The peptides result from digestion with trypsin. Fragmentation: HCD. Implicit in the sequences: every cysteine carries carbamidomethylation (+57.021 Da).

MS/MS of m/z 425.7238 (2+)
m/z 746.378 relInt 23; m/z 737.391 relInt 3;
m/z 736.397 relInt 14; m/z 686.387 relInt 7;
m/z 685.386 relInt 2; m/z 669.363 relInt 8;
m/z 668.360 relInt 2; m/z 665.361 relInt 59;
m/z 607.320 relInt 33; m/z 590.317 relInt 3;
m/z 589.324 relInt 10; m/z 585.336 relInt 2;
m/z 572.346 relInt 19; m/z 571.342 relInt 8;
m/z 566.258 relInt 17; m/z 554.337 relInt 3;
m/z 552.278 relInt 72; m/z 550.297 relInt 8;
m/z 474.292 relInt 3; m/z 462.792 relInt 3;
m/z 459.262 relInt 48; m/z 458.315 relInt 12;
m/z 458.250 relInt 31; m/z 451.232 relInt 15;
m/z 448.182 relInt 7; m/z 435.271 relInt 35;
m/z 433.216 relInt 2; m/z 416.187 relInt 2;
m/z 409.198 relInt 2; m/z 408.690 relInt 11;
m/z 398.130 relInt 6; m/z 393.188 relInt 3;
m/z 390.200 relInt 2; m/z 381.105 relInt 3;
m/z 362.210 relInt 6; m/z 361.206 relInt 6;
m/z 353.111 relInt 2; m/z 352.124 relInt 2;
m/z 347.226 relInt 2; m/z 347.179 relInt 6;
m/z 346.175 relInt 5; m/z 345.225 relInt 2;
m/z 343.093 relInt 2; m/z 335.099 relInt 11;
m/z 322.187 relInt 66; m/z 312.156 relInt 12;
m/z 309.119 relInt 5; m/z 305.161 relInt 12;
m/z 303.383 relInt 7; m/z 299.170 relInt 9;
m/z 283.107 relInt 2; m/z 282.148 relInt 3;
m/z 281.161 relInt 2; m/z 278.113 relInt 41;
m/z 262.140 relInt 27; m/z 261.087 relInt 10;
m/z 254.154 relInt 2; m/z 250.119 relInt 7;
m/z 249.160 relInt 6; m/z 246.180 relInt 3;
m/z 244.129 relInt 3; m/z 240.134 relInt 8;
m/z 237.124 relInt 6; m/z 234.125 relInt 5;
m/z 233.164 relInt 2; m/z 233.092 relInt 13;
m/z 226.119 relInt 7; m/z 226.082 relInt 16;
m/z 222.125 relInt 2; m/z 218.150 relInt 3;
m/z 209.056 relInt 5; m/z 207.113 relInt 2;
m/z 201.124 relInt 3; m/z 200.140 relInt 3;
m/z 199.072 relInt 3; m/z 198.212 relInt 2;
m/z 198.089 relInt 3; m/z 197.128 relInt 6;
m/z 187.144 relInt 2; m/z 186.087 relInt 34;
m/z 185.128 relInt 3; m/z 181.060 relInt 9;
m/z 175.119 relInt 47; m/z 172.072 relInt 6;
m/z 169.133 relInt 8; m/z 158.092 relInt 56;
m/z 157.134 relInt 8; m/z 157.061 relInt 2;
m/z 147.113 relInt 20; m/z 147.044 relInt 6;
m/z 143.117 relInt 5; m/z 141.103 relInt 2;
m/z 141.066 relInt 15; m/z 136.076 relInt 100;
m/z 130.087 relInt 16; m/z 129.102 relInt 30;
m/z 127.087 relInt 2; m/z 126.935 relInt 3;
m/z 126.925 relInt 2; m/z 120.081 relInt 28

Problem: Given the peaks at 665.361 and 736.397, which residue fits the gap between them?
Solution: Peak-to-peak difference 71.036; matches alanine (A), residue mass 71.037.

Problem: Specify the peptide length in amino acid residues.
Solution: It has 7 residues.

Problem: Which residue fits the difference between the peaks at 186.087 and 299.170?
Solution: Gap of 113.083 observed, consistent with residue mass 113.084 for leucine or isoleucine (L/I).

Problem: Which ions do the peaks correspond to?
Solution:
* 175.119 = y(1) +R
* 322.187 = y(2) +F
* 451.232 = y(3) +E
* 552.278 = y(4) +T
* 665.361 = y(5) +I
* 736.397 = y(6) +A
* 186.087 = b(2) +NA
* 299.170 = b(3) +I
* 305.161 = y(2)-NH3
* 433.216 = y(3)-H2O
* 281.161 = b(3)-H2O
* 282.148 = b(3)-NH3
* 158.092 = a(2)
* 120.081 = Imm-F

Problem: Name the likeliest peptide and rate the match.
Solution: NAITEFR (almost certain, 99%)

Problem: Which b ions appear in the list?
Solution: b2 and b3.

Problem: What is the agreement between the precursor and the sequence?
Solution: The error is -1.7 ppm relative to the theoretical m/z of 425.7245.

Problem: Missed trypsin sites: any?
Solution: Missed cleavages: none.